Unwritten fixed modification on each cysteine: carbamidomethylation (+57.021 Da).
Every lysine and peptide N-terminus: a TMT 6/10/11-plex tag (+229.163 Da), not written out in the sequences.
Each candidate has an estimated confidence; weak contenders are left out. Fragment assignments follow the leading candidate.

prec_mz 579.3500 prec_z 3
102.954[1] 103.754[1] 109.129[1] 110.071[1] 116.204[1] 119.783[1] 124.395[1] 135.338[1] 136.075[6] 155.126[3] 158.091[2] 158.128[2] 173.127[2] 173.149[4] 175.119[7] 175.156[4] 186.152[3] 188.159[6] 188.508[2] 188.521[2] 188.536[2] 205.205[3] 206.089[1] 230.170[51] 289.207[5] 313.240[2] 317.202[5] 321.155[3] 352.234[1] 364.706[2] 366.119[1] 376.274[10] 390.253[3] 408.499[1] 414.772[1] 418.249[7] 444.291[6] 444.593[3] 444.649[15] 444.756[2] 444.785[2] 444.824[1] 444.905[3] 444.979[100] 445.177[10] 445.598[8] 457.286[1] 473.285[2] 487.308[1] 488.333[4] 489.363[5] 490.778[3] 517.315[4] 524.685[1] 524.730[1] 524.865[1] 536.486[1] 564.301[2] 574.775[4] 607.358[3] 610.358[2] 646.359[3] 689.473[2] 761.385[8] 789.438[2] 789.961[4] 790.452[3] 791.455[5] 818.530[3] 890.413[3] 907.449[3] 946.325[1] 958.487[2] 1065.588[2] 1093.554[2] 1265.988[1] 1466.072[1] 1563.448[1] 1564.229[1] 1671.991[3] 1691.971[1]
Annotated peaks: y1 376.274; y2 489.363; y4(2+) 488.333; y6(2+) 610.358; b1 317.202; b2 418.249; b3 517.315; b4 646.359; b5 761.385; a1 289.207; a2 390.253; whole tag 230.170
Leading candidate: STVEDEKLK
How sure: 0.99
Other possibilities: -
Formula: C68[13C]12H137N14[15N]3O24; Explained intensity: 27%; Bond coverage: 7 of 8; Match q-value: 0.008; Organism: Sparus aurata; Measured neutral mass: 1735.028 Da; Order taken from the database: E6-K7

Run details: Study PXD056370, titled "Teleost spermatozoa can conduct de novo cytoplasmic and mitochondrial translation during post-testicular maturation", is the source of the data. organism=Sparus aurata. The digestion used trypsin. The data were collected using HCD fragmentation.